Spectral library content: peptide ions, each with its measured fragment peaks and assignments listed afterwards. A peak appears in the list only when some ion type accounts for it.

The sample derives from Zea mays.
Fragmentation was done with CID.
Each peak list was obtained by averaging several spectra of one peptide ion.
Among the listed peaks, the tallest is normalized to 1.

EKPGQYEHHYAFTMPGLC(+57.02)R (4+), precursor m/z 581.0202
301.652 | 0.17 [y5++]
448.228 | 0.06 [y3+]
505.247 | 0.32 [y4+]
553.746 | 0.08 [b9++]
585.270 | 0.09 [y5-NH3+]
602.298 | 1.00 [y5+]
626.269 | 0.05 [b10-H2O++]
635.276 | 0.09 [b10++]
661.788 | 0.10 [b11-H2O++]
670.792 | 0.14 [b11++]
733.342 | 0.08 [y6+]
744.327 | 0.08 [b12++]
744.827 | 0.12 [b12++ isotope]
785.843 | 0.24 [b13-H2O++]
794.851 | 0.17 [b13++]
834.379 | 0.05 [y7+]
969.425 | 0.05 [b8+]
Est. probability: 99%

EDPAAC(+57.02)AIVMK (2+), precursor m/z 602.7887
217.079 | 0.04 [a2+]
227.061 | 0.06 [b2-H2O+]
278.150 | 0.06 [y2+]
324.115 | 0.06 [b3-H2O+]
342.128 | 0.03 [b3+]
345.156 | 0.03 [internal C(+57.02)AI]
377.217 | 0.10 [y3+]
395.150 | 0.09 [b4-H2O+]
400.157 | 0.04 [internal PAAC(+57.02)]
413.164 | 0.02 [b4+]
416.189 | 0.03 [internal AC(+57.02)AI]
466.185 | 0.07 [b5-H2O+]
471.194 | 0.08 [internal PAAC(+57.02)A]
480.747 | 1.00 [y9++]
484.194 | 0.04 [b5+]
490.300 | 0.06 [y4+]
538.262 | 0.04 [y10++]
561.331 | 0.11 [y5+]
584.276 | 0.12 [internal PAAC(+57.02)AI]
644.228 | 0.04 [b6+]
697.253 | 0.03 [b7-H2O+]
715.262 | 0.02 [b7+]
721.363 | 0.40 [y6+]
792.399 | 0.56 [y7+]
828.342 | 0.05 [b8+]
863.435 | 0.40 [y8+]
960.488 | 0.45 [y9+]
1075.527 | 0.04 [y10+]
Est. probability: 99%

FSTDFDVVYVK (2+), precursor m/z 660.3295
235.101 | 0.19 [b2+]
246.177 | 0.13 [y2+]
409.237 | 0.40 [y3+]
451.180 | 0.35 [b4+]
477.191 | 0.25 [internal DFDV]
479.172 | 0.13 [internal TDFD]
508.305 | 0.32 [y4+]
534.259 | 0.28 [y9-H2O++]
598.244 | 0.14 [b5+]
607.372 | 0.29 [y5+]
651.317 | 0.16 [prec-H2O++]
713.271 | 0.20 [b6+]
722.398 | 0.95 [y6+]
869.464 | 0.78 [y7+]
984.489 | 1.00 [y8+]
1085.545 | 0.89 [y9+]
1086.532 | 0.40 [y9+ isotope]
1172.568 | 0.56 [y10+]
Est. probability: 99%

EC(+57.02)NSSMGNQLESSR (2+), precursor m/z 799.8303
349.177 | 0.31 [y3+]
473.139 | 0.16 [b4-H2O+]
478.218 | 0.34 [y4+]
491.145 | 0.12 [b4+]
560.165 | 0.19 [b5-H2O+]
591.300 | 0.33 [y5+]
691.206 | 0.18 [b6-H2O+]
709.220 | 0.12 [b6+]
719.357 | 0.25 [y6+]
790.815 | 0.18 [prec-H2O++]
791.308 | 0.36 [prec-NH3++]
833.399 | 0.23 [y7+]
890.419 | 1.00 [y8+]
990.330 | 0.10 [b9-H2O+]
1008.342 | 0.11 [b9+]
1021.461 | 0.40 [y9+]
1108.491 | 0.32 [y10+]
1195.519 | 0.18 [y11+]
1309.560 | 0.14 [y12+]
Est. probability: 99%